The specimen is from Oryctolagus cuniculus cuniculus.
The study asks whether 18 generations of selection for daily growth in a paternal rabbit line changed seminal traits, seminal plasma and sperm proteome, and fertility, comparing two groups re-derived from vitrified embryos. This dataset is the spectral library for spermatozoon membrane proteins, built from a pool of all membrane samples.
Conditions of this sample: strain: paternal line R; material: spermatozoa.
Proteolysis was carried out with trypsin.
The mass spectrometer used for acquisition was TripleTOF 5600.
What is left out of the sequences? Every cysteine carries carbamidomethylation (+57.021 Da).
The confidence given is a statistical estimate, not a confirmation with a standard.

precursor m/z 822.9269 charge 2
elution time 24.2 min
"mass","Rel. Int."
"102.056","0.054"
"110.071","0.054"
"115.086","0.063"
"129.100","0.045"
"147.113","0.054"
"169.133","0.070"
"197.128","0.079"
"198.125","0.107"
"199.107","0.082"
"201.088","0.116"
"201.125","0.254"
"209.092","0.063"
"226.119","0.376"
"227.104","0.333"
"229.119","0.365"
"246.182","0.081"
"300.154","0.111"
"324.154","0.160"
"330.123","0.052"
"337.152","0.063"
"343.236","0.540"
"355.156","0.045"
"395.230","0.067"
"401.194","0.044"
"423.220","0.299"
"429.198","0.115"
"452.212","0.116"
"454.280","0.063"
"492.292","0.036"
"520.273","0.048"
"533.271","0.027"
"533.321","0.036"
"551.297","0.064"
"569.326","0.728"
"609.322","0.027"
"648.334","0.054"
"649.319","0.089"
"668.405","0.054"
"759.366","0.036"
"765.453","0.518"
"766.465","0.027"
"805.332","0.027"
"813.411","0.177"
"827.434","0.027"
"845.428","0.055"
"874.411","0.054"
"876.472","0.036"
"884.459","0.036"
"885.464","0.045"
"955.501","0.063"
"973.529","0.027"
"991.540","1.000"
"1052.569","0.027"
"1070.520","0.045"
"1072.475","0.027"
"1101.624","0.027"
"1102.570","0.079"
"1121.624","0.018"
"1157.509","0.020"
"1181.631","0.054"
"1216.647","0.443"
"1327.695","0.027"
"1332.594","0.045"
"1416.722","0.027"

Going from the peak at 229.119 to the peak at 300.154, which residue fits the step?
Observed 71.035, residue mass 71.037, matched to alanine (A).

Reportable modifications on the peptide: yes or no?
No reportable modification.

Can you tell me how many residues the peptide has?
The peptide has 15 residues.

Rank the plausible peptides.
VEAEPQPEPVPEPVK [99%]

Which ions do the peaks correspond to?
imm(E) = 102.056; y1 = 147.113; internal-PV-CO = 169.133; internal-PV = 197.128; internal-PQ-CO = 198.125; internal-EP-CO = 199.107; internal-EA = 201.088; a2 = 201.125; internal-EP-H2O = 209.092; internal-PQ = 226.119; internal-EP = 227.104; b2 = 229.119; y2 = 246.182; b3 = 300.154; internal-PEP = 324.154; y3 = 343.236; internal-PEPV = 423.220; b4 = 429.198; internal-EPQP = 452.212; internal-PEPVP = 520.273; y10-H2O²⁺ = 551.297; y5 = 569.326; internal-PQPEPV = 648.334; internal-PEPVPE = 649.319; y6 = 668.405; y7 = 765.453; y8-H2O = 876.472; y9-H2O = 973.529; y9 = 991.540; y10-NH3 = 1102.570; y11 = 1216.647; y12-H2O = 1327.695; y13 = 1416.722

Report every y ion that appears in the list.
y1, y2, y3, y5, y6, y7, y9, y11 and y13.

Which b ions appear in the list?
b2, b3 and b4.

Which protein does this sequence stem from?
Glyceraldehyde-3-phosphate dehydrogenase, testis-specific (GAPDHS, A0A5F9C381), residues 77 to 91.

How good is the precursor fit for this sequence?
Calc. m/z 822.9276, error -0.9 ppm.